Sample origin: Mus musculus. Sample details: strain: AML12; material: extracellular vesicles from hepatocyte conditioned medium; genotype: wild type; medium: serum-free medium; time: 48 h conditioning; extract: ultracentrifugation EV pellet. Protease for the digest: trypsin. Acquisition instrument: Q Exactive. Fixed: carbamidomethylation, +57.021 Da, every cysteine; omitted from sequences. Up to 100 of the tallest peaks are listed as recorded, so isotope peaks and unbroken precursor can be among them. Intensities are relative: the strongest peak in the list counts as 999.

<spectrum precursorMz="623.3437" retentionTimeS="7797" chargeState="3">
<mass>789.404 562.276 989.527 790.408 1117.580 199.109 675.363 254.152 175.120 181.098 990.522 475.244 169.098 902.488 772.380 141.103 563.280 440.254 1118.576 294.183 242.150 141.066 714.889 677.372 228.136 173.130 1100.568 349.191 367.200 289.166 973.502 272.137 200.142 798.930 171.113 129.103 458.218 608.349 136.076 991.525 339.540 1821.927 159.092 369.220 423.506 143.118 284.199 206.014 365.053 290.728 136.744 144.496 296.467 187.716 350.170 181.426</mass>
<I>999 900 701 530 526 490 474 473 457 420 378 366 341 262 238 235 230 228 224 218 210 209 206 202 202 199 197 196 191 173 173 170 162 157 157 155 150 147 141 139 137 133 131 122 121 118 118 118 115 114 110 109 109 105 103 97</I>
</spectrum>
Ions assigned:
m/z 175.12: y1 +R
m/z 289.17: y2 +N
m/z 475.24: y3 +W
m/z 562.28: y4 +S
m/z 675.36: y5 +L
m/z 789.40: y6 +N
m/z 902.49: y7 +L
m/z 989.53: y8 +S
m/z 1117.58: y9 +Q
m/z 714.89: y12^2 +PTI
m/z 798.93: y14^2 +PA
m/z 369.22: b4
m/z 440.25: b5 +A
m/z 272.14: y2-17
m/z 458.22: y3-17
m/z 772.38: y6-17
m/z 1100.57: y9-17
m/z 141.07: b2-18
m/z 254.15: b3-18
m/z 141.10: int. PA-28
m/z 169.10: int. PA
m/z 171.11: int. PT-28
m/z 181.10: int. PT-18
m/z 199.11: int. PT
m/z 200.14: int. LN-28
m/z 228.14: int. LN
m/z 242.15: int. IQ
m/z 367.20: int. PAPT
m/z 608.35: int. PAPTIQ
m/z 159.09: immonium W
m/z 563.28: y4 13C
m/z 790.41: y6 13C
m/z 990.52: y8 13C
m/z 991.53: y8 13C2
m/z 1118.58: y9 13C
Ranking:
* ASLPAPTIQSLNLSWNR: very high
PTMs: none | Chemical formula: C83H134N24O25 | Precursor error: +7.5 ppm | Explained intensity: 79% | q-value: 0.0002 | Order not fixed by the main ion series: A1-L3, P6-I8